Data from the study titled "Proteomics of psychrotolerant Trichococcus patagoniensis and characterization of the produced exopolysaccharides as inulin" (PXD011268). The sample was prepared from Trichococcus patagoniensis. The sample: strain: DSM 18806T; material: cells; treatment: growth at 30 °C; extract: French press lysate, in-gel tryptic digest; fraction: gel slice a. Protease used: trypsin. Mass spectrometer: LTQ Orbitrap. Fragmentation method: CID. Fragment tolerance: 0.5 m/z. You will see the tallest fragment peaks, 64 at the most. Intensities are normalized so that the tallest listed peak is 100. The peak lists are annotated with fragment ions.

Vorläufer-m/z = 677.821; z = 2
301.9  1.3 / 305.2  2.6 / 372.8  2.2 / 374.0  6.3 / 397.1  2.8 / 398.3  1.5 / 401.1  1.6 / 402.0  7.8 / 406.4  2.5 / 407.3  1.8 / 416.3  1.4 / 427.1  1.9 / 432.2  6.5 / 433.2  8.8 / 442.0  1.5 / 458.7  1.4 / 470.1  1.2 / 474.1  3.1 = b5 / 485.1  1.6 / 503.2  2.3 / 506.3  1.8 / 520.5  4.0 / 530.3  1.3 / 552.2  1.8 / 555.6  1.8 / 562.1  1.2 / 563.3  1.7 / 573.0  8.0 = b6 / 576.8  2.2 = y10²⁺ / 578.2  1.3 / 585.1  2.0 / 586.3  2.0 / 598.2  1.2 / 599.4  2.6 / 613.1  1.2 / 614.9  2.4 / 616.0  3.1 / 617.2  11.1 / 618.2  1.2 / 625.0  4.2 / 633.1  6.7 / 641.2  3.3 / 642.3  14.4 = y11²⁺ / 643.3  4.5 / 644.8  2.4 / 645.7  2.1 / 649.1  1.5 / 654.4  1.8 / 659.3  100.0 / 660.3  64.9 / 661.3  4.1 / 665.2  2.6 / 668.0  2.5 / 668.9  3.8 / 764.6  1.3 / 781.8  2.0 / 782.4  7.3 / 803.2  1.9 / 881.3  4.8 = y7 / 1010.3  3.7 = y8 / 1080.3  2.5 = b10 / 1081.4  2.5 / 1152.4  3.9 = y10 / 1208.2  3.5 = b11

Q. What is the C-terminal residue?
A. Lysine, written K.

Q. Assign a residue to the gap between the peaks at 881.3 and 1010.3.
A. Here the gap is 129.0, a match for glutamate (E) with its residue mass of 129.0.

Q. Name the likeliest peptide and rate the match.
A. AMAAEVTENYQK
Match probability: 0.99
Alternatives: none close

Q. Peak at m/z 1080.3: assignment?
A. That's b10 at m/z 1080.3, in other words the first 10 residues (AMAAEVTENY), charge 1+.

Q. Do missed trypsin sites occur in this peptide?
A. No missed cleavages.